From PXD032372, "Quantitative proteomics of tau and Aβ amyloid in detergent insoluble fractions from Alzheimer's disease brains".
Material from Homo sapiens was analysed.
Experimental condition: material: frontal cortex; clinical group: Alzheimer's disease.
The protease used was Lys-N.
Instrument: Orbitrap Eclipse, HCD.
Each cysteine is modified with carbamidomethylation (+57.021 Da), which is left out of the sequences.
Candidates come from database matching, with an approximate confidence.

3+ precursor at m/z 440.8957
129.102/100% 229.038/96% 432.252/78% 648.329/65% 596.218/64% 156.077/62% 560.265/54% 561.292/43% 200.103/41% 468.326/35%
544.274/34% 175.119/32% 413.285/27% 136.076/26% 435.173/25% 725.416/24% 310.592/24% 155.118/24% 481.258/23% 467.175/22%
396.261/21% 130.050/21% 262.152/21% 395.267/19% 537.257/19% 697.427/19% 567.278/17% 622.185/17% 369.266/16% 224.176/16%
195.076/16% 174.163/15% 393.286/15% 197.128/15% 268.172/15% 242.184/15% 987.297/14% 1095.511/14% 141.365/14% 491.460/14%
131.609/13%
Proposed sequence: KSTQDLSEGISR, probability 0.99
Modified residues: none
Mass error: -2.1 ppm
Cleavages seen: 6 of 11
Species: Homo sapiens
Neutral mass: 1319.665 Da
Stretches of unproven order: K1-D5, G9-I10
Labelled peaks:
  175.119 y1
  262.152 y2
  432.252 y4
  561.292 y5
  648.329 y6
  560.265 b5
  544.274 y5-NH3